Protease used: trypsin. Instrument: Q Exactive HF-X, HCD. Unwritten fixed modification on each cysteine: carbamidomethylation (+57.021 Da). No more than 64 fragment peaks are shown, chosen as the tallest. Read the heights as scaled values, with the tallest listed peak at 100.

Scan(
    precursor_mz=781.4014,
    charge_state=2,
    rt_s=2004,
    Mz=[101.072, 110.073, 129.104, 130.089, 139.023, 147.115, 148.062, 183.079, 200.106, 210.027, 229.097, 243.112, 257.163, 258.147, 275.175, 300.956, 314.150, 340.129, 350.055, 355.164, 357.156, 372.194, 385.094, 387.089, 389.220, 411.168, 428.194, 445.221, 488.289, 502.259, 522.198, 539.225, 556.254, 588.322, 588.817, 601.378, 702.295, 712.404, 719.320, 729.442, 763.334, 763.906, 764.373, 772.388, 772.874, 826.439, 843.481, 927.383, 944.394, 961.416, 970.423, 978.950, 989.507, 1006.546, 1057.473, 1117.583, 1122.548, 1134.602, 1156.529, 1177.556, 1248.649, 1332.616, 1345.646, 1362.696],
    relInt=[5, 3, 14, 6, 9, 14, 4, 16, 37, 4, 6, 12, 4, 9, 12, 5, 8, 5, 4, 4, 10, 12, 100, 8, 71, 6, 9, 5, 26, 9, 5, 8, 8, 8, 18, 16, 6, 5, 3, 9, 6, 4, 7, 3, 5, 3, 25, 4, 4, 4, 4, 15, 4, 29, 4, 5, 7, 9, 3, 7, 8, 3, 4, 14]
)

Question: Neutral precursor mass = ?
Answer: Computed: 1560.788 Da. Method: (m/z − 1.00728) × 2.

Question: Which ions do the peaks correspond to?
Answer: Imm-Q = 101.07 | y1-H2O = 129.10 | y1-NH3 = 130.09 | y1 = 147.12 | b2-NH3 = 183.08 | b2 = 200.11 | internal-NN = 229.10 | internal-QN = 243.11 | y2-H2O = 257.16 | y2-NH3 = 258.15 | y2 = 275.18 | b3 = 314.15 | internal-QNN = 357.16 | y3-NH3 = 372.19 | y3 = 389.22 | b4-NH3 = 411.17 | b4 = 428.19 | y4 = 488.29 | b5-NH3 = 539.23 | b5 = 556.25 | y5 = 601.38 | b6-NH3 = 702.30 | y6-NH3 = 712.40 | b6 = 719.32 | y6 = 729.44 | parent-H2O++ = 772.39 | y7 = 843.48 | b8-NH3 = 944.39 | b8 = 961.42 | y8 = 1006.55 | y9-NH3 = 1117.58 | y9 = 1134.60 | y10 = 1248.65 | y11 = 1362.70

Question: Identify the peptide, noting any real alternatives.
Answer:
  AQNNQYNQLVNQK 99%

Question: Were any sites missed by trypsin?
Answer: None present.